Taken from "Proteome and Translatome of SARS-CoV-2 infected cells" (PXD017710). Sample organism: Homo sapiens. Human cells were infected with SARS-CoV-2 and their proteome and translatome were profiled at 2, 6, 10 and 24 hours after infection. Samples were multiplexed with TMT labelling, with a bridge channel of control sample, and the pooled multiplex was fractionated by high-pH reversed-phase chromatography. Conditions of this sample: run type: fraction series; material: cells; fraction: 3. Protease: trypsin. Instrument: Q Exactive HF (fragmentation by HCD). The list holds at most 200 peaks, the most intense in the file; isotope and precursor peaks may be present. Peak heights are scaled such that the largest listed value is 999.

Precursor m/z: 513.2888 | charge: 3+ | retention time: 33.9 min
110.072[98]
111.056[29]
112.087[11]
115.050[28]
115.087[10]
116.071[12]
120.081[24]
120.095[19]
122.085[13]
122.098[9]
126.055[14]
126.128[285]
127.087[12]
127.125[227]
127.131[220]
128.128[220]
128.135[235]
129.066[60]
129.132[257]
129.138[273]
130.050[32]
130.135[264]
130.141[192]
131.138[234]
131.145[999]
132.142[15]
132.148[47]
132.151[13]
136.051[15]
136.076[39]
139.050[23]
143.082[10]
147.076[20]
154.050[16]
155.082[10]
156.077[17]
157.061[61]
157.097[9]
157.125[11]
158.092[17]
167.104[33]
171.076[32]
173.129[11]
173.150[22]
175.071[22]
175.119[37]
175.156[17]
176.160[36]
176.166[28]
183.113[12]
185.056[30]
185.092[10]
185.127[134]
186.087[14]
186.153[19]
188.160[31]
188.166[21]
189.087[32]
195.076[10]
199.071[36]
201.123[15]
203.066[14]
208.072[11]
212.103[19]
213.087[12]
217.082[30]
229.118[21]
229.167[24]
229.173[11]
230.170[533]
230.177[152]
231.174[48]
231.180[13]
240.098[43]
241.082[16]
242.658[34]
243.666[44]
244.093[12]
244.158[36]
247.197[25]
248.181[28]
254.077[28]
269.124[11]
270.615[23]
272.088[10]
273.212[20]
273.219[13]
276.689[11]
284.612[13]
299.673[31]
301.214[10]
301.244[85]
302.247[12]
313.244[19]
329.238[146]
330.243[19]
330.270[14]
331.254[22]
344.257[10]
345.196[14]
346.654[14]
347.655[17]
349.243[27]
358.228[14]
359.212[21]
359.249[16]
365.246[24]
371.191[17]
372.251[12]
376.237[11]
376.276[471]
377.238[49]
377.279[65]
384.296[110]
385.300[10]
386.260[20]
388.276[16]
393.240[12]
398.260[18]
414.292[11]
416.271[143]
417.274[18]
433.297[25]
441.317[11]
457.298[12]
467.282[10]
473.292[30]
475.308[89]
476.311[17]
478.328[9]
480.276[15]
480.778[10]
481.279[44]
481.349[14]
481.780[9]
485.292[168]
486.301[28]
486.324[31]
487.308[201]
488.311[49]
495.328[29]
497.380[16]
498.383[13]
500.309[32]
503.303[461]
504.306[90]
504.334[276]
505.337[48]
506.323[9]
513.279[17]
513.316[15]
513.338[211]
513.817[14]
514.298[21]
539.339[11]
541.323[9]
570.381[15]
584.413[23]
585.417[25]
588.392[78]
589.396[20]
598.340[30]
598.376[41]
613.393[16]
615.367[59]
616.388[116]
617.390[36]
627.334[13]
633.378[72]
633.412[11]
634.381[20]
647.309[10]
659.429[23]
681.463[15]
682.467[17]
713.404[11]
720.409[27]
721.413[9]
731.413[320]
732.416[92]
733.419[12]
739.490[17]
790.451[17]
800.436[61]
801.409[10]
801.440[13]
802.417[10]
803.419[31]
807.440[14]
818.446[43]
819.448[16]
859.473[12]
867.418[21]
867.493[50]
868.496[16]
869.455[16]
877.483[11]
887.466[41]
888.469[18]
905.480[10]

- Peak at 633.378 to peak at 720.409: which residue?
  It works out to 87.031, which fits serine (S) (residue mass 87.032).

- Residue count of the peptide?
  10 amino acid residues.

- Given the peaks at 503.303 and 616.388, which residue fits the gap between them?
  That is a gap of 113.085, so it matches leucine or isoleucine (L/I) (residue mass 113.084).

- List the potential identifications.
  [TMT6plex]-VSSIDSSEQK[TMT6plex] 99%

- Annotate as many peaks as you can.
  126.13,reporter
127.13,reporter
127.13,reporter
128.13,reporter
128.14,reporter
129.13,reporter
129.14,reporter
130.14,reporter
130.14,reporter
131.14,reporter
131.15,reporter
132.14,reporter isotope
132.15,reporter isotope
147.08,internal SS-CO
157.06,internal SS-H2O
173.13,internal SI-CO
175.07,internal SS
183.11,internal SI-H2O
185.06,internal DS-H2O
189.09,internal SE-CO
199.07,internal SE-H2O
201.12,internal SI
203.07,internal DS
217.08,internal SE
229.12,internal ID
230.17,tag ion
231.17,tag ion isotope
244.16,y(2)-NH3++
301.24,a(1)
302.25,a(1) isotope
329.24,b(1)
330.24,b(1) isotope
359.25,y(1)-NH3
376.28,y(1)
377.28,y(1) isotope
388.28,a(2)
398.26,b(2)-H2O
416.27,b(2)
417.27,b(2) isotope
475.31,a(3)
476.31,a(3) isotope
485.29,b(3)-H2O
486.32,y(2)-H2O
487.31,y(2)-NH3
488.31,y(2)-NH3 isotope
503.30,b(3)
504.31,b(3) isotope
504.33,y(2)
505.34,y(2) isotope
588.39,a(4)
589.40,a(4) isotope
598.38,b(4)-H2O
615.37,y(3)-H2O
616.39,b(4)
617.39,b(4) isotope
633.38,y(3)
634.38,y(3) isotope
713.40,b(5)-H2O
720.41,y(4)
721.41,y(4) isotope
731.41,b(5)
732.42,b(5) isotope
733.42,b(5) 2nd isotope
790.45,a(6)
800.44,b(6)-H2O
801.44,b(6)-H2O isotope
807.44,y(5)
818.45,b(6)
819.45,b(6) isotope
877.48,a(7)
887.47,b(7)-H2O
888.47,b(7)-H2O isotope
905.48,b(7)

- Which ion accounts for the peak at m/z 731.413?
  Ion b(5) is the peak at m/z 731.413: the first 5 residues (VSSID), charge 1+.

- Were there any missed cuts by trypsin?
  None were missed.

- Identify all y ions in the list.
  y1, y2, y3, y4 and y5.

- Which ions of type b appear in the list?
  b1, b2, b3, b4, b5, b6 and b7.